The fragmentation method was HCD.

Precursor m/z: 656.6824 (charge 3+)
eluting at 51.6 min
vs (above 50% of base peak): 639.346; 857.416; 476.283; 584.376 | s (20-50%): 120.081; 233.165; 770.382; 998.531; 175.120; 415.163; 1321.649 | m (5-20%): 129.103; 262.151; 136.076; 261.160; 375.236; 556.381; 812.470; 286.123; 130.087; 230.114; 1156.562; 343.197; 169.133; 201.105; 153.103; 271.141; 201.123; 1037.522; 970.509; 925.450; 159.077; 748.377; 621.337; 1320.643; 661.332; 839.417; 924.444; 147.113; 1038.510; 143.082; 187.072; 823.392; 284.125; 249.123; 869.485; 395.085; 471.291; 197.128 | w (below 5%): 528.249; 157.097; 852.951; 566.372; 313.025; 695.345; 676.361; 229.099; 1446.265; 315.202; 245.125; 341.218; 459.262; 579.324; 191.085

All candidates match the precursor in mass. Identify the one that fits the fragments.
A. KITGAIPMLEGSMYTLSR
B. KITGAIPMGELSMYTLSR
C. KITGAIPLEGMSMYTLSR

B. Series b and y, matched ions: 12 for A, 15 for B and 10 for C.

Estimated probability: 99%
Fragment ions:
* 136.076 = immonium Y
* 159.077 = int. TG
* 175.120 = y1
* 187.072 = int. GE
* 201.105 = int. PM-CO
* 201.123 = int. LS
* 229.099 = int. PM
* 230.114 = int. TGA
* 245.125 = y2-NH3
* 262.151 = y2
* 286.123 = int. PMG
* 341.218 = b7²⁺
* 343.197 = int. ITGA
* 375.236 = y3
* 415.163 = int. PMGE
* 459.262 = y4-NH3
* 471.291 = b5
* 476.283 = y4
* 528.249 = int. PMGEL
* 556.381 = a6
* 566.372 = b6-H2O
* 584.376 = b6
* 621.337 = y5-H2O
* 639.346 = y5
* 770.382 = y6
* 812.470 = b8
* 839.417 = y7-H2O
* 857.416 = y7
* 869.485 = b9
* 970.509 = y8
* 998.531 = b10
* 1156.562 = y10